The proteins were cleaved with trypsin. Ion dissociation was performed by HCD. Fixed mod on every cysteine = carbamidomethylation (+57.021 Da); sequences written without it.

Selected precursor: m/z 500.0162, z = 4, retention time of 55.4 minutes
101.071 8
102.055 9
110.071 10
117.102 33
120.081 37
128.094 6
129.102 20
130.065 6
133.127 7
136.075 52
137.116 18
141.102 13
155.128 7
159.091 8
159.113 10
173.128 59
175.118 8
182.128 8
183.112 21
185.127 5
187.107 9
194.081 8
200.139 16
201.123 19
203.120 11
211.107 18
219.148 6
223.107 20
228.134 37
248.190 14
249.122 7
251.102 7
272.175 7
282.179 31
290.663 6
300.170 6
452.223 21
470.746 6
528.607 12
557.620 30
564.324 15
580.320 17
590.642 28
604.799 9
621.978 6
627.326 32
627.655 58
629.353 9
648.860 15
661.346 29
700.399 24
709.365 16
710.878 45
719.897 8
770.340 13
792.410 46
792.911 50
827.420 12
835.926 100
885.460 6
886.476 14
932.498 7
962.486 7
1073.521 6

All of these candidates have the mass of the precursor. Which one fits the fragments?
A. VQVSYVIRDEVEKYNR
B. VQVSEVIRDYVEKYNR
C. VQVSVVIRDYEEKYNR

A = VQVSYVIRDEVEKYNR. Matched b and y ions by option: 15 for A, 12 for B and 12 for C.

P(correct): 0.99
Assigned peaks: 101.071 [immonium Q]; 102.055 [immonium E]; 136.075 [immonium Y]; 159.113 [internal VS-CO]; 175.118 [y1]; 187.107 [internal VS]; 200.139 [a2]; 211.107 [b2-NH3]; 223.107 [internal SY-CO]; 228.134 [b2]; 251.102 [internal SY]; 290.663 [y4^2]; 452.223 [y3]; 528.607 [y12^3]; 557.620 [y13^3]; 580.320 [y4]; 590.642 [y14^3]; 604.799 [y9^2]; 661.346 [y10^2]; 709.365 [y5]; 710.878 [y11^2]; 792.410 [y12^2]; 792.911 [y12^2 13C]; 827.420 [y13-NH3^2]; 835.926 [y13^2]; 885.460 [y14^2]